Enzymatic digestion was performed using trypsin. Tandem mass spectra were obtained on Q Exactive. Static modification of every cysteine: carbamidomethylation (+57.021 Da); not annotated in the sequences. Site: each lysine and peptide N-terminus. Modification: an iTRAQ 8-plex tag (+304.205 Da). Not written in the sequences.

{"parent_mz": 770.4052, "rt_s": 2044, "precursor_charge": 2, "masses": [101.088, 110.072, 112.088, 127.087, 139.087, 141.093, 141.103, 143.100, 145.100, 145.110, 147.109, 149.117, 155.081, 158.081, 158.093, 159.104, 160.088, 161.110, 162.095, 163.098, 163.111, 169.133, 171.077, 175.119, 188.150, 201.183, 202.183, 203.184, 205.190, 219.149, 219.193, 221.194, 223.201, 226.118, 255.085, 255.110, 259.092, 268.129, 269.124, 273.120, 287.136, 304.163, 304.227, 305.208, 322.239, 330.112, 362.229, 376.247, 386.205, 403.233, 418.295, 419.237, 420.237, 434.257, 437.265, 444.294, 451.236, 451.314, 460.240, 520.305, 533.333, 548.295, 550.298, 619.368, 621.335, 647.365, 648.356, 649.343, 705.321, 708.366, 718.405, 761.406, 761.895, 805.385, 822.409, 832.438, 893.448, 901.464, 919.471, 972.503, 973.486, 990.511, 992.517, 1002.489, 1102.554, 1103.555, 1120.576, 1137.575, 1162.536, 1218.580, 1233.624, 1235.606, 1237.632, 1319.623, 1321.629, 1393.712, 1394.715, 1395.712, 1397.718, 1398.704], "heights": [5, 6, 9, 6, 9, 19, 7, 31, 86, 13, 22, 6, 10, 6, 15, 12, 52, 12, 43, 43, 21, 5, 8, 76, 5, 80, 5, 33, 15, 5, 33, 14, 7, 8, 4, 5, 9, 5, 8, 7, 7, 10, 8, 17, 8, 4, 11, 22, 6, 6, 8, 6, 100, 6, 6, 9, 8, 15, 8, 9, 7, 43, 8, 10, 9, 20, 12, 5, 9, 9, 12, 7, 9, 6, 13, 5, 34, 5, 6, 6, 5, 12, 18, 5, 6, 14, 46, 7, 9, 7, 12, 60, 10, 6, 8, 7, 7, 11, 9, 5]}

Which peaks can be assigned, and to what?
imm. R-17 = 112.088, y1-17 = 158.093, y1 = 175.119, int. ANS-18 = 255.110, int. ANS = 273.120, y2-17 = 287.136, y2 = 304.163, y3-17 = 386.205, y3 = 403.233, b1 = 420.237, a2 = 520.305, b2 = 548.295, y4 = 550.298, a3 = 619.368, y5 = 621.335, b3 = 647.365, y6 = 708.366, b4 = 718.405, prec-18^2+ = 761.406, prec-17^2+ = 761.895, y7-17 = 805.385, y7 = 822.409, b5 = 832.438, y8 = 893.448, b6-18 = 901.464, b6 = 919.471, b7-18 = 972.503, b7-17 = 973.486, b7 = 990.511, y9 = 992.517, y10-18 = 1102.554, y10-17 = 1103.555, y10 = 1120.576, b8 = 1137.575

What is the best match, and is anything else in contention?
DQVANSAFVER
Est. probability: 0.99

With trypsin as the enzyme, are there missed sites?
No.

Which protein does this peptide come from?
Heat shock protein HSP 90-alpha (HSP90AA1, P07900), residues 500 to 510.

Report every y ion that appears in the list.
y1, y2, y3, y4, y5, y6, y7, y8, y9 and y10.

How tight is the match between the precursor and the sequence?
Theoretical m/z = 770.4071, thus error = -2.4 ppm.